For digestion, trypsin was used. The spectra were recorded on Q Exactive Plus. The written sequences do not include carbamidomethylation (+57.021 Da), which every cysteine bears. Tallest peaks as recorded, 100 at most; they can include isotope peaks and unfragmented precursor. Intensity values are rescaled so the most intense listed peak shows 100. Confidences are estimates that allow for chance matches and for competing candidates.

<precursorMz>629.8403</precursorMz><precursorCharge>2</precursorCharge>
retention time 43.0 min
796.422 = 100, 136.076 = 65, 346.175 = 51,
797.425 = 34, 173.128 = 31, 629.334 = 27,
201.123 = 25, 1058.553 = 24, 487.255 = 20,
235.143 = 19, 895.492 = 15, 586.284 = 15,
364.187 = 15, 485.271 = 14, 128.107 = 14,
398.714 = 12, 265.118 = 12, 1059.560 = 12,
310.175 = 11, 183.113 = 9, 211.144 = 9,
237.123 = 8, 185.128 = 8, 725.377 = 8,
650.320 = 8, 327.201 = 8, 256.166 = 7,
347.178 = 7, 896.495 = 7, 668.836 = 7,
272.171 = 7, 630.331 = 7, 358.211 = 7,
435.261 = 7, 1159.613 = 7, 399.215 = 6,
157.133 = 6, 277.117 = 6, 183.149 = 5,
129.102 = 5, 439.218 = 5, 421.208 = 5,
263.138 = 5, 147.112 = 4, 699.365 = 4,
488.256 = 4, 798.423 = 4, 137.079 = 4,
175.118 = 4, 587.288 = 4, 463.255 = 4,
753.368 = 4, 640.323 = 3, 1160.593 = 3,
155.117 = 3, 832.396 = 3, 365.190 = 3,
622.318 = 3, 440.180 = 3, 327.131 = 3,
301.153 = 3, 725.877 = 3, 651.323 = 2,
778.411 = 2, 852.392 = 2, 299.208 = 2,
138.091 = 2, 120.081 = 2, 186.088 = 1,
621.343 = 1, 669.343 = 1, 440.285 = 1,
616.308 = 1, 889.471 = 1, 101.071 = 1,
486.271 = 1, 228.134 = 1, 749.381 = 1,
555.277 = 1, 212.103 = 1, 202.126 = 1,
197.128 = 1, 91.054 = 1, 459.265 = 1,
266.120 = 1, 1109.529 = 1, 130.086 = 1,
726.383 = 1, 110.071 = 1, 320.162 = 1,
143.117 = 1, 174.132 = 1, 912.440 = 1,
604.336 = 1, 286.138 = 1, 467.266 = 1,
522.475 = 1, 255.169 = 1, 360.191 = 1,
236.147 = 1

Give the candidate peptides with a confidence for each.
{"VTYVPIFEYK": "almost certain, 99%"}

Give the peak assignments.
120.08 F immonium; 129.10 y1-H2O; 130.09 y1-NH3; 136.08 Y immonium; 137.08 Y immonium M+1; 147.11 y1; 173.13 a2; 174.13 a2 M+1; 183.11 b2-H2O; 183.15 internal PI-CO; 197.13 internal VP; 201.12 b2; 202.13 b2 M+1; 211.14 internal PI; 235.14 internal YV-CO; 236.15 internal YV-CO M+1; 237.12 internal TY-CO; 263.14 internal YV; 265.12 internal TY; 266.12 internal TY M+1; 277.12 internal FE; 310.18 y2; 346.18 b3-H2O; 347.18 b3-H2O M+1; 358.21 internal PIF; 360.19 internal YVP; 364.19 b3; 365.19 b3 M+1; 398.71 y6 2+; 399.22 y6 2+ M+1; 421.21 y3-H2O; 435.26 a4; 439.22 y3; 440.18 internal FEY; 463.26 b4; 487.26 internal PIFE; 488.26 internal PIFE M+1; 586.28 y4; 587.29 y4 M+1; 650.32 internal PIFEY; 651.32 internal PIFEY M+1; 699.37 y5; 778.41 y6-H2O; 796.42 y6; 797.43 y6 M+1; 798.42 y6 M+2; 895.49 y7; 896.50 y7 M+1; 1058.55 y8; 1059.56 y8 M+1

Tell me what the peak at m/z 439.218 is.
Peak at m/z 439.218, assigned y3: the last 3 residues (EYK), charge 1+.